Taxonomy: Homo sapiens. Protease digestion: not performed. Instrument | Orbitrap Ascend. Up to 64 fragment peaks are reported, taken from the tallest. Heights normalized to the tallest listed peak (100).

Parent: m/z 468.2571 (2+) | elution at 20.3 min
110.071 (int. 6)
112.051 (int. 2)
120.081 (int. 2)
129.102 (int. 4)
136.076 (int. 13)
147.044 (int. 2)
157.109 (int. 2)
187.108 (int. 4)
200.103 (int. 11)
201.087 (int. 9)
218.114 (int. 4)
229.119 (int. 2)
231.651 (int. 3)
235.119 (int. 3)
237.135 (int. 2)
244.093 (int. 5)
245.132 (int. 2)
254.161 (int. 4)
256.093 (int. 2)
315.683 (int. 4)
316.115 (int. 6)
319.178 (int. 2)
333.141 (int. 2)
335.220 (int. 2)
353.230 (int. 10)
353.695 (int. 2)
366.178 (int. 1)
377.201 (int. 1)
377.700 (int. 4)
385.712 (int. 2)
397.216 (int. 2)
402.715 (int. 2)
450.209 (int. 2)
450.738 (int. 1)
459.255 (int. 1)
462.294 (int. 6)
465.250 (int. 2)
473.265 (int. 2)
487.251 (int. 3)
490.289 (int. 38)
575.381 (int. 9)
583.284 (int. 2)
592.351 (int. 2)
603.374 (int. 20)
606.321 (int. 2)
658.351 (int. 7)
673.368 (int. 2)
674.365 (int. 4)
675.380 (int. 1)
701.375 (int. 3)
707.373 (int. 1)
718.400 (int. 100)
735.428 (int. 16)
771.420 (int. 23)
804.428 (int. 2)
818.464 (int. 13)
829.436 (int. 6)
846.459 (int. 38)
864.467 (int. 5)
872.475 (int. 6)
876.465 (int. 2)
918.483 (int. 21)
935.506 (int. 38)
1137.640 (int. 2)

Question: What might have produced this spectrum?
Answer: RPVHLDQA
Certainty: high

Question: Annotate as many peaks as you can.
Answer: [(218.114, "y2 +QA"), (333.141, "y3 +D"), (583.284, "y5 +HL"), (254.161, "b2 +RP"), (353.230, "b3 +V"), (490.289, "b4 +H"), (603.374, "b5 +L"), (718.400, "b6 +D"), (846.459, "b7 +Q"), (200.103, "y2-H2O"), (201.087, "y2-NH3"), (316.115, "y3-NH3"), (237.135, "b2-NH3"), (335.220, "b3-H2O"), (473.265, "b4-NH3"), (701.375, "b6-NH3"), (829.436, "b7-NH3"), (462.294, "a4"), (575.381, "a5"), (818.464, "a7"), (459.255, "p-H2O²⁺"), (935.506, "p"), (229.119, "internal-LD"), (244.093, "internal-DQ"), (366.178, "internal-HLD"), (110.071, "imm. H")]